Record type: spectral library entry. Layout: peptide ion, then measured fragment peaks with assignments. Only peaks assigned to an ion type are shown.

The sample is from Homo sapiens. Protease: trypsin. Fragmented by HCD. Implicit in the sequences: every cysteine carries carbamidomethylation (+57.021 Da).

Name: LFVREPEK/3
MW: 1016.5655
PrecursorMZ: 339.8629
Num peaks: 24
112.0885 3 imm(R-NH3)
120.0821 100 imm(F)
129.1035 52 y1-H2O
130.0876 43 y1-NH3
147.1142 45 y1
199.1098 3 int EP-CO
227.1049 8 int EP
233.1668 27 a2
256.1800 3 int VR
258.1472 10 y2-H2O
261.1617 4 b2
268.1431 7 int RE-H2O
276.1584 3 y2
286.1526 4 int RE
373.2116 17 y3
379.2172 9 y6²⁺
385.2245 13 int VRE
403.2501 12 int FVR
452.7506 15 y7²⁺
532.2916 27 int FVRE
640.3455 4 y5-H2O
641.3304 9 y5-NH3
658.3610 19 y5
757.4258 10 y6
Conf.: secure